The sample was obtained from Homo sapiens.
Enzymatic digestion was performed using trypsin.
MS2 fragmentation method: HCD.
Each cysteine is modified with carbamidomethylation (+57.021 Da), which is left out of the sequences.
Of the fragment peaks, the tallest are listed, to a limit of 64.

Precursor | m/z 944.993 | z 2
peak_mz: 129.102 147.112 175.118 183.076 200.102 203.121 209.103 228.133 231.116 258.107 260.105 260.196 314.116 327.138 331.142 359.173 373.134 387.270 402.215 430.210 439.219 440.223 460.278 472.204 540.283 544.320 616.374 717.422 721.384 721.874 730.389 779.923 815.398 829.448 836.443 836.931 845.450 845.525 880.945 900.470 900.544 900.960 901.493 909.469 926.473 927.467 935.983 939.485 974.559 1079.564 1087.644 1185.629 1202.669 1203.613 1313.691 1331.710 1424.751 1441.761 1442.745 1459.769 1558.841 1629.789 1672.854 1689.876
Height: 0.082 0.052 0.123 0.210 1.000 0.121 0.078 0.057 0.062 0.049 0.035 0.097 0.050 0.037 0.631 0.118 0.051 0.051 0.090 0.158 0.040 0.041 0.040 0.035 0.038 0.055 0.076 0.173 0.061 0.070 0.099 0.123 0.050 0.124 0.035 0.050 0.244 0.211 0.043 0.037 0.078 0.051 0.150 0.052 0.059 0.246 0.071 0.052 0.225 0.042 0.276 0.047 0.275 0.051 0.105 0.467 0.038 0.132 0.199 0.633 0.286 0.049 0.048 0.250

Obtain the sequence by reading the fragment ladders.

The neutral mass is 1887.971 Da for the 2+ precursor at m/z 944.993.

The y-ion series, read from the C-terminus, with a start of 19.018 (water plus a proton):
y1 147.112: +128.094 = K
y2 260.196: +113.084 = L/I
y4 460.278: +200.082 = a gap (could be A + E, in either order)
y5 616.374: +156.096 = R
y6 717.422: +101.048 = T
y7 845.525: +128.103 = K
y8 974.559: +129.034 = E
y9 1087.644: +113.085 = L/I
y10 1202.669: +115.025 = D
y11 1331.710: +129.041 = E
y12 1459.769: +128.059 = Q
y13 1558.841: +99.072 = V
y14 1689.876: +131.035 = M
From the last y ion to the intact peptide (MH+): 199.10 = a gap (could be A + Q, in either order)

In the b series, reading runs from the N-terminus and begins at a proton (1.007):
b2 200.102: +199.095 = a gap (could be A + Q, in either order)
b3 331.142: +131.040 = M
b4 430.210: +99.068 = V
b(n) 1629.789: +1199.579 = a stretch that the mass alone does not identify
Difference between MH+ less water and the last b ion: 241.18 = a gap (could be K + L/I, in either order)

These singly charged ions give only part of the sequence: {199.095}MVQEDLEKTR{200.082}LK. I and L are not distinguished.

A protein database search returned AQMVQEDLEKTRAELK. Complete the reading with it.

199.095 = AQ (calculated 199.096)
200.082 = AE (calculated 200.080)
Whole peptide: calculated 1887.972 Da, measured 1887.971.

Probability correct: 99%
Marked peaks: {"129.102": "y1-H2O", "147.112": "y1", "183.076": "b2-NH3", "200.102": "b2", "203.121": "int(MV-CO)", "228.133": "int(VQ)", "231.116": "int(MV)", "258.107": "int(QE)", "260.105": "int(QM)", "260.196": "y2", "314.116": "b3-NH3", "331.142": "b3", "359.173": "int(QMV)", "373.134": "int(QED)", "402.215": "a4", "430.210": "b4", "460.278": "y4", "472.204": "int(VQED)", "544.320": "y9²⁺", "616.374": "y5", "717.422": "y6", "721.384": "y12-H2O²⁺", "721.874": "y12-NH3²⁺", "730.389": "y12²⁺", "779.923": "y13²⁺", "815.398": "b14²⁺", "836.443": "y14-H2O²⁺", "836.931": "y14-NH3²⁺", "845.450": "y14²⁺", "845.525": "y7", "900.470": "y15-H2O²⁺", "900.960": "y15-NH3²⁺", "909.469": "y15²⁺", "935.983": "parent-H2O²⁺", "974.559": "y8", "1087.644": "y9", "1202.669": "y10", "1313.691": "y11-H2O", "1331.710": "y11", "1441.761": "y12-H2O", "1442.745": "y12-NH3", "1459.769": "y12", "1558.841": "y13", "1629.789": "b14", "1672.854": "y14-NH3", "1689.876": "y14"}